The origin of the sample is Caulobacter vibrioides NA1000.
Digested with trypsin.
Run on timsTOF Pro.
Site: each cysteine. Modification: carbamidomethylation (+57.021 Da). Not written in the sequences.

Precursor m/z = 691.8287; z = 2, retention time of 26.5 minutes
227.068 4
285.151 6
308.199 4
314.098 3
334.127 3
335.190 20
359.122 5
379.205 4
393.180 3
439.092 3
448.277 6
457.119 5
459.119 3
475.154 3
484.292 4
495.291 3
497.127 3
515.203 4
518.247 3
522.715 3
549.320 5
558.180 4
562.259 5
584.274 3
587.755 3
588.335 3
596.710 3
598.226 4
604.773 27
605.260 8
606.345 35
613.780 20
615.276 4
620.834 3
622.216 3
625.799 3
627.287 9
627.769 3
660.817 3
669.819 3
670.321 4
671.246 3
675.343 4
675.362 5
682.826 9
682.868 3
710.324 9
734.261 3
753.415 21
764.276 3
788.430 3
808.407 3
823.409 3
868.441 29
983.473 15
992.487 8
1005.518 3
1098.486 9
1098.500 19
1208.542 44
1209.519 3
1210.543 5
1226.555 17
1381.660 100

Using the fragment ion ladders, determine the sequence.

Precursor record: m/z 691.8287 | charge 2+ | neutral mass 1381.643 Da.

Series: y; read from: C-terminus; start: water plus a proton (19.018):
y(n) 335.190: +316.172 = a gap that this step does not resolve
y(n) 448.277: +113.087 = L/I
y(n) 549.320: +101.043 = T
y(n) 606.345: +57.025 = G
y(n) 753.415: +147.070 = F
y(n) 868.441: +115.026 = D
y(n) 983.473: +115.032 = D
y(n) 1098.500: +115.027 = D
y(n) 1226.555: +128.055 = Q
Last y ion to whole peptide (MH+): 156.10 = possibly R, or G + V

b series | from N-terminus | start H+ (1.007):
b(n) 285.151: +284.144 = possibly F + H, or Q + R
b(n) 515.203: +230.052 = a gap consistent with D + D

Together the steps give <gap 156.10>QDDDFGTL<gap 316.172>, with each open stretch written as its mass. Read L as L or I.

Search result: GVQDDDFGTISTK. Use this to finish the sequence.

156.10: GV, 156.090 by calculation
316.172: STK, 316.175 by calculation
Total: 1381.636 Da calculated, 1381.643 Da from the precursor.

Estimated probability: 99%
Annotation: 1208.54 y11-H2O | 606.35 y6 | 868.44 y8 | 604.77 y11-H2O++ | 753.42 y7 | 613.78 y11++ | 335.19 y3 | 1098.50 y10 | 1226.56 y11 | 983.47 y9 | 682.83 parent-H2O++ | 605.26 y11-NH3++ | 448.28 y4 | 285.15 b3 | 549.32 y5 | 359.12 int QDD | 515.20 b5 | 588.34 y6-H2O | 1209.52 y11-NH3